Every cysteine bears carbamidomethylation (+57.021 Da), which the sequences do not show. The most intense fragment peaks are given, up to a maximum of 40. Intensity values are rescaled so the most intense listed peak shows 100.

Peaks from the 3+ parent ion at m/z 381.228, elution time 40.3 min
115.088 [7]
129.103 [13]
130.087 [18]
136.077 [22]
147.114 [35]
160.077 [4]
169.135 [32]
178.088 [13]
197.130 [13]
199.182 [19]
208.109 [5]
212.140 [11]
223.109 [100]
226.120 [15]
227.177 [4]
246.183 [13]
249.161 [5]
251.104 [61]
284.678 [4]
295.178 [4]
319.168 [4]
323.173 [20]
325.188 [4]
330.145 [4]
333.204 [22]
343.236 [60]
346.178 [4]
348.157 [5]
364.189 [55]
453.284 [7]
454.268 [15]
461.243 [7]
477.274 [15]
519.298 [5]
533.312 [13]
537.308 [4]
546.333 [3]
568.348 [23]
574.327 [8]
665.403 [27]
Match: SYLLPPQPVK, probability 99%
PTMs: none; Protein's organism: Homo sapiens; Neutral mass: 1140.662 Da; Order not fixed by the main ion series: S1-Y2, P6-Q7
Assigned peaks:
y1+	147.114
y2+	246.183
y3+	343.236
y5+	568.348
y5++	284.678
y6+	665.403
y6++	333.204
b2+	251.104
b3+	364.189
b4+	477.274
b5+	574.327
y1-H2O+	129.103
y1-NH3+	130.087
y4-H2O+	453.284
y4-NH3+	454.268
b3-H2O+	346.178
a2+	223.109
a5+	546.333
internal-PV-CO	169.135
internal-PV	197.130
internal-LL-CO	199.182
internal-PQ	226.120
internal-LL	227.177
internal-PPQ	323.173
internal-QPV	325.188
internal-PPQPV	519.298
Y immonium	136.077

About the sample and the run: In terms of species, the sample is from Homo sapiens. The proteins were cleaved with trypsin. Fragmentation was carried out by HCD.